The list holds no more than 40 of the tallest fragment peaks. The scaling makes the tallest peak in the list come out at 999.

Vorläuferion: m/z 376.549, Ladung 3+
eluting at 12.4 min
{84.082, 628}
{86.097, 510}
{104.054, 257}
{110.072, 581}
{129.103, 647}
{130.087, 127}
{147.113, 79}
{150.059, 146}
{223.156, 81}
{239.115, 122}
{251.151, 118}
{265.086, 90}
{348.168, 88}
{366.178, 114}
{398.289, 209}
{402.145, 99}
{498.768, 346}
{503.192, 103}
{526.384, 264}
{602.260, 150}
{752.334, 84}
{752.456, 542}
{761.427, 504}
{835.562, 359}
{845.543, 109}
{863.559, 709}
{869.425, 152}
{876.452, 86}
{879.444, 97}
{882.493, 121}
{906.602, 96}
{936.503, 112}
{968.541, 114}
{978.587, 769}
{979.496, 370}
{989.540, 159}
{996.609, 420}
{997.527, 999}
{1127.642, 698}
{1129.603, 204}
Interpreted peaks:
| m/z | ion |
|---|---|
| 150.059 | y1+ |
| 265.086 | y2+ |
| 402.145 | y3+ |
| 503.192 | y4+ |
| 602.260 | y5+ |
| 398.289 | b3+ |
| 526.384 | b4+ |
| 863.559 | b7+ |
| 978.587 | b8+ |
| 845.543 | b7-H2O+ |
| 835.562 | a7+ |
| 1127.642 | p+ |
| 84.082 | K-NH3 immonium |
| 86.097 | L/I immonium |
| 104.054 | M immonium |
| 110.072 | H immonium |
ID: RIKKVTHDM
Reliability: 0.99
Other contenders: none
Modified residues: none
Bond coverage: 6 of 8
Protein match: Cytosolic purine 5'-nucleotidase (NT5C2, P49902)
Position in protein: 422-430
Organism: Homo sapiens
Neutral mass: 1126.625 Da
Order not shown by the fragments: R1-K3

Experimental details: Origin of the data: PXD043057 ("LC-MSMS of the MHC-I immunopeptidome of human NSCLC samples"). The biological source of the sample is Homo sapiens. Sample conditions: material: lung tumor tissue; clinical group: non-small cell lung carcinoma; extract: MHC class I immunoprecipitation (W6/32), eluted peptides. Peptides analyzed as is, no protease digest. Data acquired on orbitrap.